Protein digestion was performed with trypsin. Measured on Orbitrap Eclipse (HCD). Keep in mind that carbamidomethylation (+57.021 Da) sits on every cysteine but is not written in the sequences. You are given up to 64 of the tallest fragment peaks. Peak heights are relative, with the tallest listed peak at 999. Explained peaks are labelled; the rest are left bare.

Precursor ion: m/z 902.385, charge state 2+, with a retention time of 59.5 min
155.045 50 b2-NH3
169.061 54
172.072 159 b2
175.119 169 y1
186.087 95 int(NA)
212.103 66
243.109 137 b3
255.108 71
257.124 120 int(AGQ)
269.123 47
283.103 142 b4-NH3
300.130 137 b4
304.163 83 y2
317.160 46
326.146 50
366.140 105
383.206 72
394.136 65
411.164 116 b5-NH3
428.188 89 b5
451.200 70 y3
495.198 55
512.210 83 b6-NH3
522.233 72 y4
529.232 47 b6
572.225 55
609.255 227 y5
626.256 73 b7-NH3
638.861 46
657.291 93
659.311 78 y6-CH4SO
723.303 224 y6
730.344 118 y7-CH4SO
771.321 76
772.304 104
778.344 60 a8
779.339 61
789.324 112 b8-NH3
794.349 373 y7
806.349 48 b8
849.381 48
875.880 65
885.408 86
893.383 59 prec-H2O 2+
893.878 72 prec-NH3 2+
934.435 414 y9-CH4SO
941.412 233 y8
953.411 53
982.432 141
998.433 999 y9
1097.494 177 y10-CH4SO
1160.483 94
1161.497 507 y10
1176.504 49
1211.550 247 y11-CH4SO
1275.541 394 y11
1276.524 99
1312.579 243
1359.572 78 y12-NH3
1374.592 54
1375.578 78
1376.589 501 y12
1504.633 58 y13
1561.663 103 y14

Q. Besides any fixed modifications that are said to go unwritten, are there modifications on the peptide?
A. Yes. Reportable: oxidation on M15.

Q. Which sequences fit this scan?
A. GNAGQTNYGFANSAM[+15.9949]ER
Match confidence: 99%

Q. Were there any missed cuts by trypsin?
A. Zero missed sites.